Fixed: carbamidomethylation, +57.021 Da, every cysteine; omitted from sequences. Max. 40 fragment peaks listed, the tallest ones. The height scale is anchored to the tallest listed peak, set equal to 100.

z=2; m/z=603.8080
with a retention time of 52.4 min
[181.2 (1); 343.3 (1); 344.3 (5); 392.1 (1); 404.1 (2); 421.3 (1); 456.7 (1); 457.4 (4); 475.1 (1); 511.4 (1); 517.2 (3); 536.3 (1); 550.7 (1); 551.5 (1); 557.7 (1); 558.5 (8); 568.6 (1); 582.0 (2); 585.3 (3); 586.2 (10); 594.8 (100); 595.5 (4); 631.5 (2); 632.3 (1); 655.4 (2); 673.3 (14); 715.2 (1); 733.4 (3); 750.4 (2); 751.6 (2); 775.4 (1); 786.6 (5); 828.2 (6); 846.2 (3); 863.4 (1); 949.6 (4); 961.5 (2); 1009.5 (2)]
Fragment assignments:
181.2 y1 +R[Label:13C(6)]
344.3 y2 +Y
457.4 y3 +L
558.5 y4 +T
673.3 y5 +D
786.6 y6 +L
949.6 y7 +Y
750.4 b6
404.1 b3-17
517.2 b4-17
733.4 b6-17
594.8 parent-18(2+)
Call: QEYLDTLYR[Label:13C(6)]
Match probability: 0.99
Chemical formula: C48[13C]6H81N13O18
Monoisotopic mass: 1205.6024 Da
Error: -0.8 ppm
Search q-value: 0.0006
From protein: Eukaryotic translation initiation factor 3 subunit E (Eif3e, P60229)
Taxon: Mus musculus

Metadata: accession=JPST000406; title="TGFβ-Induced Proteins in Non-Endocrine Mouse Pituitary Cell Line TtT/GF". Biological source: Mus musculus. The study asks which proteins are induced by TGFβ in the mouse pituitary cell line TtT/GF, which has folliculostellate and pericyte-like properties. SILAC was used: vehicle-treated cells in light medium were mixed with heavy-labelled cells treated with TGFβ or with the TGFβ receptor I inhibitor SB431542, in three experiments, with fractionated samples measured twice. TtT/GF cells SILAC-labelled (light Arg/Lys vs 13C6 Arg/Lys); vehicle (light) mixed with TGFβ or SB431542 (heavy) samples; proteins fractionated into about 24 fractions; LC-MS/MS on LTQ Orbitrap. Digestion: trypsin. MS/MS acquired on LTQ Orbitrap. Fragment masses are of low resolution, good to about 0.5 m/z.